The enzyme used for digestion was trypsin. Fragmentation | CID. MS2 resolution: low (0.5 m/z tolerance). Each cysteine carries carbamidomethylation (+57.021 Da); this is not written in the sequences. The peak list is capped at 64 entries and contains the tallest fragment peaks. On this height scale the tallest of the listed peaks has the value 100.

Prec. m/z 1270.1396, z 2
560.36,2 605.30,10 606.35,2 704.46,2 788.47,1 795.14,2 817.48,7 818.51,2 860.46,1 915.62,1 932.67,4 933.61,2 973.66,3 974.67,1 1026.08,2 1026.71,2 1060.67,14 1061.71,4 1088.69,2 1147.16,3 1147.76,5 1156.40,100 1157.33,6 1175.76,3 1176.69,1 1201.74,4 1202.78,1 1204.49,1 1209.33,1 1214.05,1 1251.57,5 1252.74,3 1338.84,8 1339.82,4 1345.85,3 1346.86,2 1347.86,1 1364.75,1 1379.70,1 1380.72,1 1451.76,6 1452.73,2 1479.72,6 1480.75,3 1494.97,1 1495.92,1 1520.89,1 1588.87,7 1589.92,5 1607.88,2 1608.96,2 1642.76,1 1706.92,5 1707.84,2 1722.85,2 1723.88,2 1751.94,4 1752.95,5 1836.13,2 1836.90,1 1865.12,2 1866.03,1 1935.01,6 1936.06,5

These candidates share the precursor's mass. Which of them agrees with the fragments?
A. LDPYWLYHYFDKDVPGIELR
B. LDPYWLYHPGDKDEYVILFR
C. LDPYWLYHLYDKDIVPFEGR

Best fit: C

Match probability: 99%
Ions assigned: 605.30: y5, 606.35: y5 isotope, 704.46: y6, 788.47: b6, 817.48: y7, 818.51: y7 isotope, 932.67: y8, 1060.67: y9, 1061.71: y9 isotope, 1088.69: b8, 1147.16: y18-H2O++, 1156.40: y18++, 1175.76: y10, 1176.69: y10 isotope, 1201.74: b9, 1202.78: b9 isotope, 1338.84: y11, 1339.82: y11 isotope, 1364.75: b10, 1479.72: b11, 1480.75: b11 isotope, 1588.87: y13, 1607.88: b12, 1608.96: b12 isotope, 1722.85: b13, 1723.88: b13 isotope, 1751.94: y14, 1752.95: y14 isotope, 1935.01: b15, 1936.06: b15 isotope